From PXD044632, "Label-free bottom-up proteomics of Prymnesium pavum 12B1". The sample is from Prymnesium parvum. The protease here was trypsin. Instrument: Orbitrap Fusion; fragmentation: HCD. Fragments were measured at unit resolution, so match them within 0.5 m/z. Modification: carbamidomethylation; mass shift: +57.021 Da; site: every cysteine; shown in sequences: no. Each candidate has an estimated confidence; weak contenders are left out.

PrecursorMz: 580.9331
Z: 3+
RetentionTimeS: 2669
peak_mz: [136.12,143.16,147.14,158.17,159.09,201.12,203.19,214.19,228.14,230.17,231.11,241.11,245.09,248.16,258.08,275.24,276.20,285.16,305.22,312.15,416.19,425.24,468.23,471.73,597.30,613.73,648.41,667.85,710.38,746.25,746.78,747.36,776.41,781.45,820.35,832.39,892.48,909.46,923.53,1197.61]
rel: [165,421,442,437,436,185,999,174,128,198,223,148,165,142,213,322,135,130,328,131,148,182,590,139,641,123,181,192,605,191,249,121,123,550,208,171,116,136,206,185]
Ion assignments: 147.14 -> y(1); 248.16 -> y(2); 305.22 -> y(3); 468.23 -> y(4); 597.30 -> y(5); 710.38 -> y(6); 781.45 -> y(7); 909.46 -> y(8); 1197.61 -> y(10); 667.85 -> y(11)(2+); 820.35 -> y(14)(2+); 832.39 -> b(7); 230.17 -> y(2)-18; 231.11 -> y(2)-17; 892.48 -> y(8)-17; 471.73 -> b(8)-18(2+); 136.12 -> Imm-Y
Putative peptide: TGTFHCQQAIEYGTK
How sure: very strong
Monoisotopic mass: 1739.7937 Da
Error: -9.3 ppm
Intensity explained: 48%
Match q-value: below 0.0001
Source protein: Succinate--CoA ligase [ADP-forming] subunit alpha, mitochondrial (AB1Y20_003995, A0AB34J7W1)
Location: 28-42
Species: Prymnesium parvum
Precursor neutral mass: 1739.777 Da
Order taken from the database: G2-F4, C6-Q7